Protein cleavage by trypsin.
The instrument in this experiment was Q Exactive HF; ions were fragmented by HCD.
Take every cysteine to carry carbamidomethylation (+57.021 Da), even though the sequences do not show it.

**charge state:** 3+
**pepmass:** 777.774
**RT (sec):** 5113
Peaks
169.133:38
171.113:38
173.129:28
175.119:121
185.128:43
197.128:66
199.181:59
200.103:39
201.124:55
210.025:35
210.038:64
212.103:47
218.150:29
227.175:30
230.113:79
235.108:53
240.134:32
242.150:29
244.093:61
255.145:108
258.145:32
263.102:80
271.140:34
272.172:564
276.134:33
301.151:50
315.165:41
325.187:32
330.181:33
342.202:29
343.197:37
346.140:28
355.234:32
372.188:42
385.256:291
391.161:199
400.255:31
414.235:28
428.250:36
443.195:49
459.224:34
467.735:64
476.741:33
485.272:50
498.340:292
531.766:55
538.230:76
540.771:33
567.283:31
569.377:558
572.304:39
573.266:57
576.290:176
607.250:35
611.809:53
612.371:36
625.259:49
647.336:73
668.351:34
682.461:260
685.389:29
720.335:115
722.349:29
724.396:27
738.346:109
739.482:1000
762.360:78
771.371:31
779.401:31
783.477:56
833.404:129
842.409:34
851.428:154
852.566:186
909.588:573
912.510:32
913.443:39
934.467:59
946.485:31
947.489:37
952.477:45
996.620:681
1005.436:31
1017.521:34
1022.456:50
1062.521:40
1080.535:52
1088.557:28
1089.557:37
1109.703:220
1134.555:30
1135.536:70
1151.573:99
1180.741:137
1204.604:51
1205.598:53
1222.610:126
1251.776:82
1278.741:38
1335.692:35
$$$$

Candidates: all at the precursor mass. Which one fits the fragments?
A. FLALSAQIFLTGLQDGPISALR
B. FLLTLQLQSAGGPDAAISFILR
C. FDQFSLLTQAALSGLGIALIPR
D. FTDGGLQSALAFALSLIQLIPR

Best fit: C

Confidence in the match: secure
Peak identities:
ion	m/z
y1	175.119
y2	272.172
y3	385.256
y4	498.340
y5	569.377
y6	682.461
y7	739.482
y8	852.566
y9	909.588
y10	996.620
y11	1109.703
y12	1180.741
y13	1251.776
b2	263.102
b3	391.161
b4	538.230
b5	625.259
b6	738.346
b7	851.428
b8	952.477
b9	1080.535
b10	1151.573
b11	1222.610
b12	1335.692
y2-NH3	255.145
b5-H2O	607.250
b6-H2O	720.335
b8-H2O	934.467
b9-H2O	1062.521
b10-NH3	1134.555
b11-H2O	1204.604
a2	235.108
internal GL	171.113
internal SL-CO	173.129
internal AL	185.128
internal LL-CO	199.181
internal QA	200.103
internal SL	201.124
internal TQ-H2O	212.103
internal LL	227.175
internal TQ	230.113
internal LSG-H2O	240.134
internal GIA	242.150
internal DQ	244.093
internal LSG	258.145
internal QAA	271.140
internal QF	276.134
internal TQA	301.151
internal SGLG	315.165
internal LTQ-H2O	325.187
internal LTQ	343.197
internal LGIA	355.234
internal TQAA	372.188
internal LTQA	414.235
b11-H2O M+1	1205.598